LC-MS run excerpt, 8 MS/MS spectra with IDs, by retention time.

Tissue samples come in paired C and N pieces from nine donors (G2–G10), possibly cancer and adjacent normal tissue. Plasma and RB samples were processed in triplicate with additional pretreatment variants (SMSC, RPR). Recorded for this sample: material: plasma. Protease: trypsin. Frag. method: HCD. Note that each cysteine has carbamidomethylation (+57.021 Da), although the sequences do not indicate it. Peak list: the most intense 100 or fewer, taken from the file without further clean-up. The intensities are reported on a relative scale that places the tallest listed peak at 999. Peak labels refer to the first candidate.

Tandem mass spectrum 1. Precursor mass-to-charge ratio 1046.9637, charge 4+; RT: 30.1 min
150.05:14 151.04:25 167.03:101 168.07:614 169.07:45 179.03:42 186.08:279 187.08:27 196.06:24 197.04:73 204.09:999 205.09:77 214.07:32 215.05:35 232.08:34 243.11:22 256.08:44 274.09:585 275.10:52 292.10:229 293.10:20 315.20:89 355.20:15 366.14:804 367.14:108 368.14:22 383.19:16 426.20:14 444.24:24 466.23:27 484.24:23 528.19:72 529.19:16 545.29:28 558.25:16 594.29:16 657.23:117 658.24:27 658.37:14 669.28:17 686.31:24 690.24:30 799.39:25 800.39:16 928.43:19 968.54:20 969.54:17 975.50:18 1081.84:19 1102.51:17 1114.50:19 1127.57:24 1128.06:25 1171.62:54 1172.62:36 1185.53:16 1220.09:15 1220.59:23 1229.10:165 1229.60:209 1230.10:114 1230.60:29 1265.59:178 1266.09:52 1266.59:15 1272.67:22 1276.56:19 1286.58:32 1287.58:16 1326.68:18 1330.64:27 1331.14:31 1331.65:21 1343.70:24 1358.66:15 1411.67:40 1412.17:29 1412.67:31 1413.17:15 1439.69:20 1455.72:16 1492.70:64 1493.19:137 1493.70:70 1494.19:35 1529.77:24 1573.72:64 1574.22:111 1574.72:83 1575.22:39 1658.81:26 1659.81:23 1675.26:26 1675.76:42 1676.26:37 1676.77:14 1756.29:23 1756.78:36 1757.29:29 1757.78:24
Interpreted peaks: 204.09 HexNAc | 366.14 HexHexNAc | 168.07 HexNAc-2H2O | 186.08 HexNAc-H2O | 1229.60 Y1^2 iso1 | 1229.10 Y1^2 | 1493.19 Y4^2 iso1 | 1230.10 Y1^2 iso2 | 1574.22 Y5^2 iso1 | 367.14 HexHexNAc iso1 | 315.20 y3 | 1574.72 Y5^2 iso2 | 205.09 HexNAc iso1 | 528.19 Hex2HexNAc | 1493.70 Y4^2 iso2 | 1492.70 Y4^2 | 1573.72 Y5^2 | 169.07 HexNAc-2H2O iso1 | 1411.67 Y3^2 | 1575.22 Y5^2 iso3 | 1494.19 Y4^2 iso3 | 1286.58 b13 | 1331.14 Y2^2 iso1 | 1412.67 Y3^2 iso2 | 1412.17 Y3^2 iso1 | 1230.60 Y1^2 iso3 | 545.29 y5 | 1330.64 Y2^2 | 187.08 HexNAc-H2O iso1 | 1128.06 Y0^2 iso1 | 799.39 b8 | 1127.57 Y0^2 | 444.24 y4 | 686.31 b7 | 243.11 internal NQ | 368.14 HexHexNAc iso2 | 1331.65 Y2^2 iso2 | 968.54 y9 | 1114.50 b11 | 928.43 b9 | 1326.68 y13 | 669.28 b7-17 | 969.54 y9 iso1 | 1455.72 y14 | 1287.58 b13 iso1 | 529.19 Hex2HexNAc iso1 | 800.39 b8 iso1 | 1185.53 b12 | 558.25 b6 | 1413.17 Y3^2 iso3 | 658.37 y6 | 426.20 b5-18
ID: ADGTVNQIEGEATPVNLTEPAK with an N-glycan of about 1931 Da, composition not settled, probability 0.90

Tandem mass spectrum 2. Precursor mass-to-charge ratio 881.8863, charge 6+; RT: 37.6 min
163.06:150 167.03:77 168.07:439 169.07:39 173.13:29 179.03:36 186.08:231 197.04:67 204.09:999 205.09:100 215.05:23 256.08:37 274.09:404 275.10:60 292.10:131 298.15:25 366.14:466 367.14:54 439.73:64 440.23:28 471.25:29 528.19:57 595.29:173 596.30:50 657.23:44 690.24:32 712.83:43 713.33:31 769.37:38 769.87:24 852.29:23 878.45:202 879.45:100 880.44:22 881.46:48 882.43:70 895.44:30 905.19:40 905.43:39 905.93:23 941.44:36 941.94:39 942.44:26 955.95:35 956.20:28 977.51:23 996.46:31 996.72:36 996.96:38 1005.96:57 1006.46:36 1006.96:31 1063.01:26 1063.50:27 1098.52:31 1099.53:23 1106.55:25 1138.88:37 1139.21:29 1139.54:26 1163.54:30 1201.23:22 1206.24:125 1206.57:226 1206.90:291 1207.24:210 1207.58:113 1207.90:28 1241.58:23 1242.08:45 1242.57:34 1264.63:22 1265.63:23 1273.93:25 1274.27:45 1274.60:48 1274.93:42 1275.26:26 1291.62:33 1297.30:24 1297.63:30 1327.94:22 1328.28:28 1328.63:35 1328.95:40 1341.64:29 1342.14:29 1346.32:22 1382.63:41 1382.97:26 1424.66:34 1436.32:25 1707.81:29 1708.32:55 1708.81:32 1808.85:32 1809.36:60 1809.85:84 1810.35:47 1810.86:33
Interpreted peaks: 204.09 HexNAc | 366.14 HexHexNAc | 168.07 HexNAc-2H2O | 274.09 NeuAc-H2O | 1206.90 Y1^3 iso2 | 186.08 HexNAc-H2O | 1206.57 Y1^3 iso1 | 1207.24 Y1^3 iso3 | 878.45 y8 | 595.29 y5 | 292.10 NeuAc | 1206.24 Y1^3 | 205.09 HexNAc iso1 | 879.45 y8 iso1 | 1809.85 Y1^2 iso2 | 439.73 y8^2 | 275.10 NeuAc-H2O iso1 | 1809.36 Y1^2 iso1 | 528.19 Hex2HexNAc | 1005.96 y18^2 | 367.14 HexHexNAc iso1 | 596.30 y5 iso1 | 1274.60 Y2^3 iso2 | 1810.35 Y1^2 iso3 | 1242.08 y23^2 iso1 | 1274.27 Y2^3 iso1 | 657.23 HexHexNAcNeuAc | 712.83 y13^2 | 1274.93 Y2^3 iso3 | 941.94 y17^2 iso1 | 169.07 HexNAc-2H2O iso1 | 769.37 y14^2 | 1006.46 y18^2 iso1 | 941.44 y17^2 | 1242.57 y23^2 iso2 | 1424.66 y13 | 1808.85 Y1^2 | 1006.96 y18^2 iso2 | 713.33 y13^2 iso1 | 1341.64 y25^2 | 471.25 b5 | 173.13 a2 | 1342.14 y25^2 iso1 | 440.23 y8^2 iso1 | 942.44 y17^2 iso2 | 1273.93 Y2^3 | 1106.55 y10 | 298.15 y5^2 | 769.87 y14^2 iso1 | 1265.63 y12 iso1 | 977.51 y9 | 1241.58 y23^2 | 1264.63 y12 | 880.44 y8 iso2 | 1327.94 Y3^3
ID: SLGNVNFTVSAEALESQELCGTEVPSVPEHGR with an N-glycan of about 1873 Da, composition not settled, probability 0.90

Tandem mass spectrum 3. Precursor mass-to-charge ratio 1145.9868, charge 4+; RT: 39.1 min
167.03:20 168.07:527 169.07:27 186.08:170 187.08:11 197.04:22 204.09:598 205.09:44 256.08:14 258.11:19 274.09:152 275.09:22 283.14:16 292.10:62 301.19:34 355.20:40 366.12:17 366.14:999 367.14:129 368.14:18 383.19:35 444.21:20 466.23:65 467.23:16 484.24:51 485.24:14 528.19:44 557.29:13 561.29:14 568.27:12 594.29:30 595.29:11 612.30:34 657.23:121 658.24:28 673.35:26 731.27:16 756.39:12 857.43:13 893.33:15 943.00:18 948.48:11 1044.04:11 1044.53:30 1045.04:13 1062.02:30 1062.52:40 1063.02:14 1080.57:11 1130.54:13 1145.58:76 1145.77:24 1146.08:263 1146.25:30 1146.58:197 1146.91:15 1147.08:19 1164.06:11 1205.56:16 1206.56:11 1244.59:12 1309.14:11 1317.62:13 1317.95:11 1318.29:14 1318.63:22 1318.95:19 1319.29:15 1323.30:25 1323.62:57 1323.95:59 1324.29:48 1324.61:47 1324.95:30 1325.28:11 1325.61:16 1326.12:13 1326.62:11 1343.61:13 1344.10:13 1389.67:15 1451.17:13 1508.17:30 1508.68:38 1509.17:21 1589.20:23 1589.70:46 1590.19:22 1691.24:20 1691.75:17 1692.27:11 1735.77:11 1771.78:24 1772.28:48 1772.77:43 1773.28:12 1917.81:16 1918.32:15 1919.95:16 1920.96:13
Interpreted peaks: 366.14 HexHexNAc | 204.09 HexNAc | 168.07 HexNAc-2H2O | 186.08 HexNAc-H2O | 367.14 HexHexNAc iso1 | 528.19 Hex2HexNAc | 205.09 HexNAc iso1 | 1062.52 Y1^2 iso1 | 1062.02 Y1^2 | 169.07 HexNAc-2H2O iso1 | 444.21 b4 | 258.11 internal QE | 368.14 HexHexNAc iso2 | 1919.95 Y0 | 467.23 internal ATFF | 1063.02 Y1^2 iso2 | 857.43 b8 | 557.29 b5 | 1920.96 Y0 iso1 | 756.39 b7 | 1244.59 Y3^2 | 187.08 HexNAc-H2O iso1
ID: SVQEIQATFFYFTPNK, glycosylated (about 2661 Da of glycan, composition uncertain), probability 0.90

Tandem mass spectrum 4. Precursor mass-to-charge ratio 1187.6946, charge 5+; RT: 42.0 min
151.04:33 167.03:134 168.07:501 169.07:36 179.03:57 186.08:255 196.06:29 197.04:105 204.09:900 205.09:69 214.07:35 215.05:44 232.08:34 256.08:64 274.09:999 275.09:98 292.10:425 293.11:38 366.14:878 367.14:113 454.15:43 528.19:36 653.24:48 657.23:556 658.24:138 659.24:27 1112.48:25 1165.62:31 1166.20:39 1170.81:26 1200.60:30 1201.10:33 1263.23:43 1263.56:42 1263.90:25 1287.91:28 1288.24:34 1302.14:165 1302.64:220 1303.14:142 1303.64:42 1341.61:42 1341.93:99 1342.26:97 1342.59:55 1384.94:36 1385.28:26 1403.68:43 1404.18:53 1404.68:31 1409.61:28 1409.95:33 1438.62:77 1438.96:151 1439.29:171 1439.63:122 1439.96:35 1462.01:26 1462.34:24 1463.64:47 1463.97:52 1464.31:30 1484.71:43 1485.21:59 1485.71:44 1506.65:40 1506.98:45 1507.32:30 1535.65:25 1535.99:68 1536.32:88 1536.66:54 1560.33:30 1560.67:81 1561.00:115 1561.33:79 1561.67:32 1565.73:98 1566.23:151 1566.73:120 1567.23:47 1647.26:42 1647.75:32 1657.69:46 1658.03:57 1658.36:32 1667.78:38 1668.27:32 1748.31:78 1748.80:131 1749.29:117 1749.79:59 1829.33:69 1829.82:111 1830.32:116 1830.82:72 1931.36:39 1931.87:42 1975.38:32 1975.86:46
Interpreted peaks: 274.09 NeuAc-H2O | 204.09 HexNAc | 366.14 HexHexNAc | 657.23 HexHexNAcNeuAc | 168.07 HexNAc-2H2O | 292.10 NeuAc | 186.08 HexNAc-H2O | 1302.64 Y1^2 iso1 | 1302.14 Y1^2 | 1566.23 Y4^2 iso1 | 1303.14 Y1^2 iso2 | 658.24 HexHexNAcNeuAc iso1 | 1566.73 Y4^2 iso2 | 367.14 HexHexNAc iso1 | 275.09 NeuAc-H2O iso1 | 1565.73 Y4^2 | 205.09 HexNAc iso1 | 1485.21 Y3^2 iso1 | 1404.18 Y2^2 iso1 | 1567.23 Y4^2 iso3 | 1485.71 Y3^2 iso2 | 1484.71 Y3^2 | 1403.68 Y2^2 | 1303.64 Y1^2 iso3 | 293.11 NeuAc iso1 | 169.07 HexNAc-2H2O iso1 | 528.19 Hex2HexNAc | 1201.10 Y0^2 iso1 | 1165.62 y9 | 1404.68 Y2^2 iso2 | 1200.60 Y0^2 | 659.24 HexHexNAcNeuAc iso2
ID: FNLTETSEAEIHQSFQHLLR, glycosylated (about 3534 Da of glycan, composition uncertain), probability 0.90

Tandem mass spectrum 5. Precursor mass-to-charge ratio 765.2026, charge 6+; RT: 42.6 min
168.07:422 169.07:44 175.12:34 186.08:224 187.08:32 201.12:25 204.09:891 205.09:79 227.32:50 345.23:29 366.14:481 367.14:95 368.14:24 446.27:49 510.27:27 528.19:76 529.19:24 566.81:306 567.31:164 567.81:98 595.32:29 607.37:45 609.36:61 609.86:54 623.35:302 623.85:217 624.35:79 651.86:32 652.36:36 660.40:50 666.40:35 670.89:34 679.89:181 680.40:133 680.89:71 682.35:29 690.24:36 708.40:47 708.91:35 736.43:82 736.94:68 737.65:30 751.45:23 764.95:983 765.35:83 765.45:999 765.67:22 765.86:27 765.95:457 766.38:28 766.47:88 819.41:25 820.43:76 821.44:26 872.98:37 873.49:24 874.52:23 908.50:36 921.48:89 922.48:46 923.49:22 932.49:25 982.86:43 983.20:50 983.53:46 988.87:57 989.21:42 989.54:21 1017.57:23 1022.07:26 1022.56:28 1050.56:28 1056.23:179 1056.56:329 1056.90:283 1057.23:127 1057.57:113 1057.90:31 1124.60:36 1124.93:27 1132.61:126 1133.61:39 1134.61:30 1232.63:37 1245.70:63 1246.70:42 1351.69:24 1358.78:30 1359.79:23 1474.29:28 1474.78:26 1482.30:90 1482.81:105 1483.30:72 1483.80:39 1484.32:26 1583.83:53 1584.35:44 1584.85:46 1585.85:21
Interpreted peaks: 204.09 HexNAc | 366.14 HexHexNAc | 168.07 HexNAc-2H2O | 1056.56 Y1^3 iso1 | 566.81 b10^2 | 623.35 b11^2 | 1056.90 Y1^3 iso2 | 186.08 HexNAc-H2O | 623.85 b11^2 iso1 | 679.89 b12^2 | 1056.23 Y1^3 | 567.31 b10^2 iso1 | 680.40 b12^2 iso1 | 1057.23 Y1^3 iso3 | 1132.61 b10 | 1482.81 Y0^2 iso1 | 567.81 b10^2 iso2 | 367.14 HexHexNAc iso1 | 1482.30 Y0^2 | 921.48 y8 | 736.43 b13^2 | 205.09 HexNAc iso1 | 624.35 b11^2 iso2 | 820.43 y7 | 528.19 Hex2HexNAc | 1483.30 Y0^2 iso2 | 680.89 b12^2 iso2 | 736.94 b13^2 iso1 | 1245.70 b11 | 1583.83 Y1^2 | 660.40 y6 | 446.27 y4 | 922.48 y8 iso1 | 607.37 b5 | 169.07 HexNAc-2H2O iso1 | 1246.70 b11 iso1 | 1133.61 b10 iso1 | 1483.80 Y0^2 iso3 | 872.98 b16^2 | 908.50 b17^2 | 670.89 b12-18^2 | 175.12 y1 | 187.08 HexNAc-H2O iso1 | 1358.78 b12 | 1134.61 b10 iso2 | 345.23 y3 | 821.44 y7 iso1 | 1022.07 b19^2 | 201.12 b2 | 368.14 HexHexNAc iso2 | 529.19 Hex2HexNAc iso1 | 1359.79 b12 iso1 | 1017.57 b9 | 923.49 y8 iso2
ID: LSLHRPALEDLLLGSEAN(HexNAc4Hex5)LTCTLTGLR, probability 0.90
Chemical formula: C190H321N41O86S; Calculated mass: 4585.1726 Da; Share of listed intensity explained: 61%; Stretches of unproven order: L1-S2, L3-R5, P6-E9, G14-E16, N18-L19, T22-L23, G25-L26

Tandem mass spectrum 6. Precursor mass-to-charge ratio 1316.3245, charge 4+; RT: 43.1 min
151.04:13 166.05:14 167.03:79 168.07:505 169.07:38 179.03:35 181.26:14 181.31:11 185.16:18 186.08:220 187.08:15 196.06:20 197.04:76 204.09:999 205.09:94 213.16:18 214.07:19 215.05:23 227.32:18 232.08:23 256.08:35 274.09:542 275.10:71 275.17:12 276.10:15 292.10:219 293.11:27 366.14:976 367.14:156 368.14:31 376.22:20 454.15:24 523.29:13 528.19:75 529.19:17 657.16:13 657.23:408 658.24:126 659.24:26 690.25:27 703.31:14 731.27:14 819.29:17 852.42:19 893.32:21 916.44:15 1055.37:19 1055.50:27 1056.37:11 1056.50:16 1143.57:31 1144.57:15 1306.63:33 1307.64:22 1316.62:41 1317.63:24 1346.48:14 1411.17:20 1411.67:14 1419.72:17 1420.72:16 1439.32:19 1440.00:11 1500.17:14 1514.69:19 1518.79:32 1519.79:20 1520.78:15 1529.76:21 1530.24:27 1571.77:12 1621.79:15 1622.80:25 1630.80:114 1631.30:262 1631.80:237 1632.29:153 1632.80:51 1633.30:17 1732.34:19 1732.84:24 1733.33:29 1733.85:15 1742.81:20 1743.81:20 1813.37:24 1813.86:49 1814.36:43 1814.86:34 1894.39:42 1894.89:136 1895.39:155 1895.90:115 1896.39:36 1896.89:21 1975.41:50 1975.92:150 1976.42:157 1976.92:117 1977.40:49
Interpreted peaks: 204.09 HexNAc | 366.14 HexHexNAc | 274.09 NeuAc-H2O | 168.07 HexNAc-2H2O | 657.23 HexHexNAcNeuAc | 1631.30 Y1^2 iso1 | 1631.80 Y1^2 iso2 | 186.08 HexNAc-H2O | 292.10 NeuAc | 1976.42 Y5^2 iso2 | 367.14 HexHexNAc iso1 | 1895.39 Y4^2 iso2 | 1632.29 Y1^2 iso3 | 1975.92 Y5^2 iso1 | 1894.89 Y4^2 iso1 | 658.24 HexHexNAcNeuAc iso1 | 1976.92 Y5^2 iso3 | 1895.90 Y4^2 iso3 | 1630.80 Y1^2 | 205.09 HexNAc iso1 | 528.19 Hex2HexNAc | 275.10 NeuAc-H2O iso1 | 1975.41 Y5^2 | 1813.86 Y3^2 iso1 | 1814.36 Y3^2 iso2 | 1894.39 Y4^2 | 169.07 HexNAc-2H2O iso1 | 1814.86 Y3^2 iso3 | 1306.63 b12 | 1518.79 b14 | 368.14 HexHexNAc iso2 | 1143.57 b11 | 1733.33 Y2^2 iso2 | 293.11 NeuAc iso1 | 659.24 HexHexNAcNeuAc iso2 | 1813.37 Y3^2 | 1732.84 Y2^2 iso1 | 1307.64 b12 iso1 | 376.22 y4 | 1519.79 b14 iso1 | 1732.34 Y2^2 | 852.42 y9 | 213.16 b2 | 185.16 a2 | 1419.72 b13 | 529.19 Hex2HexNAc iso1 | 1420.72 b13 iso1 | 187.08 HexNAc-H2O iso1 | 276.10 NeuAc-H2O iso2 | 916.44 b9 | 1144.57 b11 iso1 | 523.29 y5 | 275.17 y3
ID: IVLDPSGSM(ox)NIYLVLDGSDSIGASN(HexNAc4Hex5NeuAc2)FTGAK, probability 0.90
Chemical formula: C217H349N39O108S; Calculated mass: 5261.2737 Da; Share of listed intensity explained: 86%; Stretches of unproven order: I1-V2, L3-M9, N10-I11, L15-I21, G22-N25, G28-K30

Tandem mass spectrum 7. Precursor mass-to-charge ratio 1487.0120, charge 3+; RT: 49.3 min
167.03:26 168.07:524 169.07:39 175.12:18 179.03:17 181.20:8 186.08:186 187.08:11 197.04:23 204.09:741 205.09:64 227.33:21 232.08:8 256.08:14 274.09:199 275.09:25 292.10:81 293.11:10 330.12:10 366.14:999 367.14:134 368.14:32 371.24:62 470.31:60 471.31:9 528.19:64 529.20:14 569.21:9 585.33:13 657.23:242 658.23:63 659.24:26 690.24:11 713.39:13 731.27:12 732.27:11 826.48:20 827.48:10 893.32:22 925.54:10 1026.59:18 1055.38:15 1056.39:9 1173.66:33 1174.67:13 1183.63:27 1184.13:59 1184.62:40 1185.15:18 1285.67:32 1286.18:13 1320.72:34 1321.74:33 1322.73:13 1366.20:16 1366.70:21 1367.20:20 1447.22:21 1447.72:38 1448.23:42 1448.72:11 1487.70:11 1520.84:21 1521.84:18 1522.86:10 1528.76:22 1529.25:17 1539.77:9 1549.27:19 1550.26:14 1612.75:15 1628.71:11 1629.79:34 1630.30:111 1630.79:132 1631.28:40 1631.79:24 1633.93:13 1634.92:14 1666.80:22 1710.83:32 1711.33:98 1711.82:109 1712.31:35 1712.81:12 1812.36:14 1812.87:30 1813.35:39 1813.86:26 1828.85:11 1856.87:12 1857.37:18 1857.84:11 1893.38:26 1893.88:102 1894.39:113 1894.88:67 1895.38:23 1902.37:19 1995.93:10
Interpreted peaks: 366.14 HexHexNAc | 204.09 HexNAc | 168.07 HexNAc-2H2O | 186.08 HexNAc-H2O | 367.14 HexHexNAc iso1 | 205.09 HexNAc iso1 | 528.19 Hex2HexNAc | 371.24 y3 | 470.31 y4 | 1184.13 Y1^2 iso1 | 1448.23 Y4^2 iso2 | 1184.62 Y1^2 iso2 | 169.07 HexNAc-2H2O iso1 | 1447.72 Y4^2 iso1 | 1320.72 y11 | 1173.66 y10 | 368.14 HexHexNAc iso2 | 1183.63 Y1^2 | 1447.22 Y4^2 | 1366.70 Y3^2 iso1 | 1520.84 y13 | 826.48 y7 | 1367.20 Y3^2 iso2 | 1026.59 y9 | 1521.84 y13 iso1 | 175.12 y1 | 1366.20 Y3^2 | 529.20 Hex2HexNAc iso1 | 1634.92 y14 iso1 | 585.33 y5 | 1633.93 y14 | 713.39 y6 | 1174.67 y10 iso1 | 187.08 HexNAc-H2O iso1 | 1448.72 Y4^2 iso3 | 925.54 y8 | 827.48 y7 iso1 | 1522.86 y13 iso2 | 471.31 y4 iso1
ID: VSNQTLSLFFTVLQDVPVR plus an N-glycan near 2296 Da; its composition is open, probability 0.90

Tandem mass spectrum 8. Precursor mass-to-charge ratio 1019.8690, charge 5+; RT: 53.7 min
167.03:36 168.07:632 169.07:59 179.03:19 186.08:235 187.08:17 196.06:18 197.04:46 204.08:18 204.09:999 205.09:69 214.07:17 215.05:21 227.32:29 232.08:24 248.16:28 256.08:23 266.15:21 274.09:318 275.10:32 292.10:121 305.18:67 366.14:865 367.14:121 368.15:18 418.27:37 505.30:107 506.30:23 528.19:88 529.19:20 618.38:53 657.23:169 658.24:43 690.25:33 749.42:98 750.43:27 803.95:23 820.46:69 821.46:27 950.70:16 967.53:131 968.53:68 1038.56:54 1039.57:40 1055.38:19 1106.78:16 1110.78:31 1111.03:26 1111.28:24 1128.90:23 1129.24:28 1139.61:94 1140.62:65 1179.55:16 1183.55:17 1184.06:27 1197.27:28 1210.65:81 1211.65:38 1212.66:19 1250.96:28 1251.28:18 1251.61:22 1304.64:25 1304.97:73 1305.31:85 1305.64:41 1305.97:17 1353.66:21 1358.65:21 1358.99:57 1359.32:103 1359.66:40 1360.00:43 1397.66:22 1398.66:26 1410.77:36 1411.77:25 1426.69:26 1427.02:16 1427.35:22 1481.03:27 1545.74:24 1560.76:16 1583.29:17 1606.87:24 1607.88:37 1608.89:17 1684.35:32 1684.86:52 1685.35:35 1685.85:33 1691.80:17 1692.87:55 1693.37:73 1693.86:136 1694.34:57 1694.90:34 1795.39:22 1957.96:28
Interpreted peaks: 204.09 HexNAc | 366.14 HexHexNAc | 168.07 HexNAc-2H2O | 274.09 NeuAc-H2O | 186.08 HexNAc-H2O | 657.23 HexHexNAcNeuAc | 1693.86 Y1^2 iso2 | 967.53 y9 | 292.10 NeuAc | 367.14 HexHexNAc iso1 | 505.30 y5 | 1359.32 Y5^3 iso2 | 749.42 y7 | 1139.61 y11 | 528.19 Hex2HexNAc | 1305.31 Y4^3 iso2 | 1210.65 y12 | 1304.97 Y4^3 iso1 | 1693.37 Y1^2 iso1 | 820.46 y8 | 205.09 HexNAc iso1 | 968.53 y9 iso1 | 305.18 y3 | 1140.62 y11 iso1 | 169.07 HexNAc-2H2O iso1 | 1358.99 Y5^3 iso1 | 1692.87 Y1^2 | 1038.56 y10 | 618.38 y6 | 658.24 HexHexNAcNeuAc iso1 | 1305.64 Y4^3 iso3 | 1359.66 Y5^3 iso3 | 1039.57 y10 iso1 | 1211.65 y12 iso1 | 1607.88 y16 iso1 | 418.27 y4 | 1410.77 y14 | 275.10 NeuAc-H2O iso1 | 248.16 y2 | 1129.24 Y1^3 iso1 | 750.43 y7 iso1 | 821.46 y8 iso1 | 1411.77 y14 iso1 | 1304.64 Y4^3 | 1606.87 y16 | 506.30 y5 iso1 | 803.95 y16^2 | 1128.90 Y1^3 | 1358.65 Y5^3 | 529.19 Hex2HexNAc iso1 | 1212.66 y12 iso2 | 368.15 HexHexNAc iso2 | 1608.89 y16 iso2 | 187.08 HexNAc-H2O iso1
ID: QLAHQSN(HexNAc4Hex5NeuAc1)STNIFFSPVSIATAFAMLSLGTK, probability 0.90
Chemical formula: C216H344N42O96S; Calculated mass: 5094.3048 Da; Share of listed intensity explained: 83%; Stretches of unproven order: Q1-S14, P15-V16, S17-I18, T29-K30